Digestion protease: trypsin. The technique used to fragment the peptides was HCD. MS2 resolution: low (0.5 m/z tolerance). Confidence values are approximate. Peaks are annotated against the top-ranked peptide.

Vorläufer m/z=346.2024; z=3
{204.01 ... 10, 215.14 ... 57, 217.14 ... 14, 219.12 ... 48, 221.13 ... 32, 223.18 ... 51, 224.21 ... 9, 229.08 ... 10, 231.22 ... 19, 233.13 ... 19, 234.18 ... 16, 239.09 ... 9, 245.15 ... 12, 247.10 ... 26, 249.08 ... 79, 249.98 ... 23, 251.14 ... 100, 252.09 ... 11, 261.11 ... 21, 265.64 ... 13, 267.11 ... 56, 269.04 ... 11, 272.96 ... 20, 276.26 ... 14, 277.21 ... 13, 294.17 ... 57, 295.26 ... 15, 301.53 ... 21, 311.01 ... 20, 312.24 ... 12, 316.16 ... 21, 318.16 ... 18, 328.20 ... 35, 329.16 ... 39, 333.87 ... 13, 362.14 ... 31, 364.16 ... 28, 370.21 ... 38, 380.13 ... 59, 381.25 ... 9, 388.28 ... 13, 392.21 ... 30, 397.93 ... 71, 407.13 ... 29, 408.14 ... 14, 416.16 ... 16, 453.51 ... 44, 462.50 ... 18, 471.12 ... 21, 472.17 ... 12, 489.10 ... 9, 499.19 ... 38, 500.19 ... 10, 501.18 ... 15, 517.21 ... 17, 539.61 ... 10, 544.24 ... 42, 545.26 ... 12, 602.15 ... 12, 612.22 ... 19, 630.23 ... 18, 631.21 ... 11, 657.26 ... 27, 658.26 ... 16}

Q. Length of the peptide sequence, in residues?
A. Its length is 8 residues.

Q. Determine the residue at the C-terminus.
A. Residue: lysine (K).

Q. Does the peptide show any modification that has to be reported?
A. None.

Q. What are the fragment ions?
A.
294.17 → y2
407.13 → y3
544.24 → y4
657.26 → y5
329.16 → y5(2+)
397.93 → y6(2+)
462.50 → y7(2+)
380.13 → b3
247.10 → b4(2+)
630.23 → b5
215.14 → a2
381.25 → b3 M+1
545.26 → y4 M+1

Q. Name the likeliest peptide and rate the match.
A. LEHIHLFK
Est. probability: 99%

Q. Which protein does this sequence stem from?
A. Cell shape-determining protein MreB (mreB, Q01465), residues 326 to 333.

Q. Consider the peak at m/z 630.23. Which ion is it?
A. The peak at m/z 630.23 comes from b5, that is, the first 5 residues (LEHIH), charge 1+.

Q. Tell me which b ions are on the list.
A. b3, b4 and b5.

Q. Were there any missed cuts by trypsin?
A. Missed sites: 0.